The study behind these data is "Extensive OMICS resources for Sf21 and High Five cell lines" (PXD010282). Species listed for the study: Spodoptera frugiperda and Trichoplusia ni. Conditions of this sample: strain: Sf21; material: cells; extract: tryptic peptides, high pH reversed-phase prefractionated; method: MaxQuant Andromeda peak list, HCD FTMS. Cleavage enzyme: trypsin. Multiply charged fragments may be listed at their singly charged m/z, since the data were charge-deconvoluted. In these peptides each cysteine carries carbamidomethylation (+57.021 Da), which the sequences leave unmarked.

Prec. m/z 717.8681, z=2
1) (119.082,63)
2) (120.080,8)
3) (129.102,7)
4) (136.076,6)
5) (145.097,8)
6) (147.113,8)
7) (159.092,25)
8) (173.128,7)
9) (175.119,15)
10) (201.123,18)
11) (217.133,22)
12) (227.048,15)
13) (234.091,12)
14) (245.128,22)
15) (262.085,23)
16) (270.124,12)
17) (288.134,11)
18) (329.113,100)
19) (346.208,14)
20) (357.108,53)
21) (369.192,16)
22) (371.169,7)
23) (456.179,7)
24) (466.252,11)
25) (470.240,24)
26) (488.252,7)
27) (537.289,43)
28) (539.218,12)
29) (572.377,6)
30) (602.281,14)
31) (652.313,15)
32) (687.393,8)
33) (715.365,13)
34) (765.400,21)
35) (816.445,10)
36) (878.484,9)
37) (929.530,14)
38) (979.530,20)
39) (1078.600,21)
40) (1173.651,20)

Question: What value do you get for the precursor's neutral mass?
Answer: Neutral mass = 2 × (m/z − 1.00728) = 1433.722 Da.

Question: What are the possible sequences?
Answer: TCPFIEDLIAQK 0.99

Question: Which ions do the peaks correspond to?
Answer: Imm-F at 120.080 | y1-H2O at 129.102 | y1 at 147.113 | a2 at 234.091 | b2 at 262.085 | y3 at 346.208 | y5 at 572.377 | y7 at 816.445 | y8 at 929.530 | y10 at 1173.651